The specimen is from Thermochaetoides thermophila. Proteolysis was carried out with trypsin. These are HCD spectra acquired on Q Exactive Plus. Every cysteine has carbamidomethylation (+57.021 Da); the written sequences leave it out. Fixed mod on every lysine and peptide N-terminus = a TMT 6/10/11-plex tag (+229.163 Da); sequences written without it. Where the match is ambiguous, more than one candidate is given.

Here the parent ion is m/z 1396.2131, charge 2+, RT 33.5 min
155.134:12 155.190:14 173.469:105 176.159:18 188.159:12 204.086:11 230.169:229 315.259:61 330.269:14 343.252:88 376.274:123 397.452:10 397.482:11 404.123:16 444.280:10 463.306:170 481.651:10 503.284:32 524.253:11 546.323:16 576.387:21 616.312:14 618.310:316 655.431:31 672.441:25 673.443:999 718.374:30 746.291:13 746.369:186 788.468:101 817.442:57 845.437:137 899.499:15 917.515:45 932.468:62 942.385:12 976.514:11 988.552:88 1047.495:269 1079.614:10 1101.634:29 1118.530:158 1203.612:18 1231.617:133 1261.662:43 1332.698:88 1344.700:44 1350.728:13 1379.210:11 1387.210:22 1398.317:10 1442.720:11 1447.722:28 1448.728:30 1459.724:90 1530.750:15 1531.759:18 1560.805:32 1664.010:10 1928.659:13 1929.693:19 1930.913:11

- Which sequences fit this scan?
  ICDQVSDAILDACLAEDPLSK - confident, 99%

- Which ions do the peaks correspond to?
  376.274 [y1], 463.306 [y2], 576.387 [y3], 673.443 [y4], 788.468 [y5], 917.515 [y6], 988.552 [y7], 1101.634 [y8], 1261.662 [y9], 1332.698 [y10], 1447.722 [y11], 1560.805 [y12], 343.252 [b1], 503.284 [b2], 618.310 [b3], 746.369 [b4], 845.437 [b5], 932.468 [b6], 1047.495 [b7], 1118.530 [b8], 1231.617 [b9], 1344.700 [b10], 1459.724 [b11], 1530.750 [b12], 655.431 [y4-H2O], 899.499 [y6-H2O], 315.259 [a1], 718.374 [a4], 817.442 [a5], 1387.210 [p-H2O 2+], 404.123 [internal CDQ], 230.169 [cleaved tag], 1448.728 [y11 iso1], 1531.759 [b12 iso1]

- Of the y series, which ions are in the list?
  y1, y2, y3, y4, y5, y6, y7, y8, y9, y10, y11 and y12.

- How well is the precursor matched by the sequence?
  The calculated value is m/z 1396.2165, and the resulting error is -2.5 ppm.